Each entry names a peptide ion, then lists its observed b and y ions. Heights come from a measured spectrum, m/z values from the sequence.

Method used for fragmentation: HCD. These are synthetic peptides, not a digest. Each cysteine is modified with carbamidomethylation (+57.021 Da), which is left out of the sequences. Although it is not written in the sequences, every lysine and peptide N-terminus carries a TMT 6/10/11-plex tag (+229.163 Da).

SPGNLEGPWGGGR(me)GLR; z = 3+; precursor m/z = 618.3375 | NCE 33
m=513.7832 i=1000 (y10^2); m=768.9052 i=420 (y15^2); m=827.4460 i=420 (b6); m=585.3194 i=340 (b4); m=317.2022 i=300 (b1); m=175.1190 i=220 (y1);
m=884.4675 i=210 (b7); m=698.4034 i=170 (b5); m=839.9468 i=170 (b15^2); m=485.2725 i=90 (y9^2); m=345.2245 i=60 (y3); m=471.2765 i=50 (b3);
m=686.4056 i=40 (y7); m=754.8940 i=40 (b13^2); m=578.3045 i=30 (y11^2); m=634.8466 i=30 (y12^2); m=1026.5592 i=30 (y10); m=343.7065 i=20 (y7^2);
m=783.4047 i=20 (b14^2); m=872.4849 i=20 (y8); m=258.1743 i=10 (y4^2)

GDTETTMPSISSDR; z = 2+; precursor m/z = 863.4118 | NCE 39
m=175.1190 i=1000 (y1); m=402.2186 i=680 (b2); m=834.4042 i=420 (b6); m=761.3788 i=300 (y7); m=632.3089 i=290 (b4); m=965.4447 i=270 (b7);
m=733.3566 i=190 (b5); m=1324.6050 i=170 (y12); m=287.1917 i=130 (b1); m=464.2100 i=120 (y4); m=503.2663 i=120 (b3); m=1094.5146 i=120 (y10);
m=892.4193 i=80 (y8); m=993.4670 i=80 (y9); m=377.1779 i=70 (y3); m=1149.5295 i=70 (b9); m=1551.7046 i=70 (b13); m=290.1459 i=60 (y2);
m=577.2940 i=60 (y5); m=664.3260 i=40 (y6); m=1223.5573 i=40 (y11); m=1262.6135 i=20 (b10); m=1439.6318 i=20 (y13); m=1062.4974 i=10 (b8)

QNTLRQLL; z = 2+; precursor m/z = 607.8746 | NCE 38
m=421.7559 i=1000 (b5^2); m=573.3194 i=526 (b3); m=485.7852 i=474 (b6^2); m=358.2288 i=368 (b1); m=542.3273 i=368 (b7^2); m=472.2717 i=316 (b2);
m=686.4034 i=316 (b4); m=132.1019 i=158 (y1); m=245.1860 i=158 (y2); m=857.5203 i=158 (y7); m=529.3456 i=105 (y4); m=642.4297 i=53 (y5);
m=743.4774 i=53 (y6); m=842.5046 i=53 (b5)